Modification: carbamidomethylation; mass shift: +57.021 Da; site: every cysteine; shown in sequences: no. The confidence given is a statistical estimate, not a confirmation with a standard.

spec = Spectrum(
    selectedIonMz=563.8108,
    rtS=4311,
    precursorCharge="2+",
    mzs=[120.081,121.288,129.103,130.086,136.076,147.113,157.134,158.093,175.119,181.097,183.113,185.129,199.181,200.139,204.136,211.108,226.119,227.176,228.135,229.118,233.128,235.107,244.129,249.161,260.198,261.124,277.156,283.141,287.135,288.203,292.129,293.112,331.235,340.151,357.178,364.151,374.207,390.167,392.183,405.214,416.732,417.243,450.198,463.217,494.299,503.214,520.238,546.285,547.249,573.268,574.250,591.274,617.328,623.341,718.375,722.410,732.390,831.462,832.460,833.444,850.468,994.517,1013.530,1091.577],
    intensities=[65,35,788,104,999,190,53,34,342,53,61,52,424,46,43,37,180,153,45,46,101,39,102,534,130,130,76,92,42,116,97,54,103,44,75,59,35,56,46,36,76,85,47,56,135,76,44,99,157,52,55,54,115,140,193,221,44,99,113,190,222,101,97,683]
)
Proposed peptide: LYQVEYALK [0.99]
Chemical formula: C54H83N11O15
Calculated monoisotopic mass: 1125.6070 Da
Mass error: +0.0 ppm
Explained intensity: 50%
Cleavages seen: 8 of 8
Protein match: Proteasome subunit alpha type (732998, Q1HPR1)
Organism: Bombyx mori
Observed mass: 1125.607 Da
Residues whose order the peaks leave open: none
Ion assignments: {"y1 +K": 147.113, "y2 +L": 260.198, "y3 +A": 331.235, "y4 +Y": 494.299, "y5 +E": 623.341, "y6 +V": 722.410, "y7 +Q": 850.468, "y8 +Y": 1013.530, "b2 +LY": 277.156, "b3 +Q": 405.214, "y1-18": 129.103, "y1-17": 130.086, "y7-18": 832.460, "y7-17": 833.444, "y7-18^2": 416.732, "a2": 249.161, "int QVE": 357.178, "int EYA": 364.151, "int VEY": 392.183, "int VEYA": 463.217, "int YQVE": 520.238, "imm. Y": 136.076}
Likely interfering peptide: ILAGDKPYITAEELR (3+, m/z 563.65): y1 175.119, b2 227.176, y2 288.203, y5 617.328, y6 718.375, y7 831.462, y8 994.517, y9 1091.577

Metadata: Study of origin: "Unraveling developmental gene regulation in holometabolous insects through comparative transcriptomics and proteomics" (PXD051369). The sample is from Bombyx mori. Recorded for this sample: material: whole animal; time: pupa, day 3 post-pupation; stage: pupa. Protease: trypsin. Measured on Orbitrap Exploris 480 (HCD).